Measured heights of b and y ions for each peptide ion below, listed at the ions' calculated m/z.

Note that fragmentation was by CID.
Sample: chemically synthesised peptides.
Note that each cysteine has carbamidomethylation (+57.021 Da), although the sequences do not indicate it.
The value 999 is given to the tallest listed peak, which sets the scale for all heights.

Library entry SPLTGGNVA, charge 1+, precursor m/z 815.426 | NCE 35
399.224 60 b4
456.245 30 b5
513.267 30 b6
518.257 110 y6
627.310 180 b7
631.341 50 y7
726.378 999 b8
728.394 20 y8

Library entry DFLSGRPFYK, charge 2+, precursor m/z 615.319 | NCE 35
263.103 230 b2
310.176 60 y2
376.187 60 b3
427.730 120 y7^2
457.245 10 y3
463.219 30 b4
484.272 529 y8^2
542.267 30 b9^2
554.297 190 y4
557.806 999 y9^2
676.341 200 b6
710.398 30 y5
767.420 300 y6
854.452 919 y7
920.462 170 b8
967.536 290 y8
1083.526 250 b9

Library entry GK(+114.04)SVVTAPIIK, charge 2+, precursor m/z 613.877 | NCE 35
260.197 40 y2
271.189 50 y5^2
300.167 390 b2
373.281 10 y3
387.199 220 b3
427.740 30 b8^2
470.334 480 y4
484.282 30 b9^2
486.267 310 b4
540.824 40 b10^2
541.371 200 y5
585.336 779 b5
642.419 639 y6
686.383 170 b6
741.487 759 y7
757.420 320 b7
840.555 490 y8
854.473 10 b8
927.587 999 y9
967.557 70 b9
1080.641 130 b10

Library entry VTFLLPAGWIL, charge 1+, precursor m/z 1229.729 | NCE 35
461.276 20 b4
559.324 40 y5
574.360 60 b5
656.377 719 y6
671.413 20 b6
742.450 70 b7
769.461 160 y7
799.471 130 b8
882.545 60 y8
985.551 859 b9
1029.613 80 y9
1098.635 999 b10
1130.661 30 y10

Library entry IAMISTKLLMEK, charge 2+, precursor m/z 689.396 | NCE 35
276.155 50 y2
316.169 200 b3
407.196 140 y3
429.253 60 b4
431.757 20 y7^2
475.273 80 y8^2
486.302 50 b9^2
516.285 20 b5
520.280 140 y4
531.815 220 y9^2
597.335 999 y10^2
616.343 20 b11^2
617.333 30 b6
633.364 589 y5
745.428 40 b7
761.459 120 y6
858.512 100 b8
862.507 240 y7
949.539 999 y8
971.596 150 b9
1062.623 320 y9
1102.636 90 b10
1193.663 150 y10
1231.679 110 b11
1264.700 20 y11

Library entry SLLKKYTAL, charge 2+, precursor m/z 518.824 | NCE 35
201.123 330 b2
203.139 60 y2
304.187 20 y3
314.207 70 b3
362.224 50 y6^2
417.758 30 b7^2
418.766 999 y7^2
442.302 20 b4
453.276 170 b8^2
467.250 30 y4
475.308 140 y8^2
570.397 70 b5
595.345 280 y5
723.440 470 y6
733.461 100 b6
834.508 130 b7
836.524 460 y7
905.545 70 b8

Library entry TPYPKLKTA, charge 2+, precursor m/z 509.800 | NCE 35
191.103 150 y2
199.108 110 b2
280.692 30 y5^2
319.198 50 y3
329.218 60 y6^2
362.171 240 b3
410.750 999 y7^2
414.753 310 b7^2
432.282 50 y4
459.224 430 b4
465.276 509 b8^2
560.377 50 y5
587.319 30 b5
657.429 709 y6
700.403 80 b6
820.493 240 y7
828.498 480 b7
917.545 10 y8

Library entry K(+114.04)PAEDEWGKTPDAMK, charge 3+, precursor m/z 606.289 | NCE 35
270.642 10 b4^2
278.153 40 y2
328.156 20 b5^2
331.663 10 y6^2
340.198 110 b2
349.190 380 y3
395.710 40 y7^2
411.235 70 b3
424.221 100 y8^2
464.217 40 y4
485.717 20 b7^2
514.228 60 b8^2
517.260 589 y9^2
540.278 120 b4
561.270 300 y5
578.275 190 b9^2
581.782 649 y10^2
628.799 280 b10^2
639.295 90 y11^2
655.305 360 b5
662.318 370 y6
677.325 20 b11^2
703.816 110 y12^2
734.839 360 b12^2
739.335 310 y13^2
770.357 370 b13^2
784.347 410 b6
787.861 999 y14^2
790.413 80 y7
835.878 220 b14^2
847.434 210 y8
970.427 140 b7
1027.448 130 b8
1033.514 30 y9
1155.543 30 b9

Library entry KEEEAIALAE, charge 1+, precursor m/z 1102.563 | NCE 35
516.230 20 b4
587.267 60 b5
700.351 290 b6
771.388 380 b7
884.472 969 b8
955.509 999 b9

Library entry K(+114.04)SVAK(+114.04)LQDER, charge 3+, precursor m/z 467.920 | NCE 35
175.119 100 y1
274.127 70 y4^2
304.162 260 y2
330.177 220 b2
371.714 410 b5^2
419.188 899 y3
428.256 759 b6^2
429.246 220 b3
451.738 370 y6^2
487.257 130 y7^2
492.285 220 b7^2
500.283 270 b4
536.791 130 y8^2
547.247 999 y4
549.799 170 b8^2
580.307 100 y9^2
614.320 170 b9^2
660.331 450 y5
742.421 190 b5
855.505 50 b6

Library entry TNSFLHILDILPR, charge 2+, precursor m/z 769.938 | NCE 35
272.172 140 y2
303.130 30 b3
385.256 160 y3
450.198 40 b4
488.801 130 y8^2
498.340 999 y4
545.343 110 y9^2
563.282 80 b5
613.367 300 y5
618.877 80 y10^2
634.356 40 b11^2
662.393 250 y11^2
682.882 70 b12^2
700.341 260 b6
719.414 60 y12^2
726.451 749 y6
813.425 440 b7
839.535 559 y7
926.509 200 b8
976.594 989 y8
1041.536 789 b9
1089.678 270 y9
1154.620 190 b10
1236.746 70 y10
1267.704 210 b11
1323.778 50 y11
1364.757 10 b12

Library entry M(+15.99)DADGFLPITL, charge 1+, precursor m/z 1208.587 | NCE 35
443.286 170 y4
449.134 30 b4
506.155 20 b5
556.370 160 y5
653.224 70 b6
703.439 40 y6
760.460 60 y7
766.308 999 b7
863.360 70 b8
875.487 40 y8
946.524 40 y9
976.444 440 b9
1077.492 410 b10

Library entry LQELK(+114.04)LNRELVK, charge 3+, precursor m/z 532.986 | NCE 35
242.150 60 b2
371.193 10 b3
436.272 10 y7^2
488.308 10 y4
557.341 30 y8^2
613.883 80 y9^2
676.388 20 b10^2
678.404 999 y10^2
725.922 20 b11^2
726.414 10 b5
742.433 130 y11^2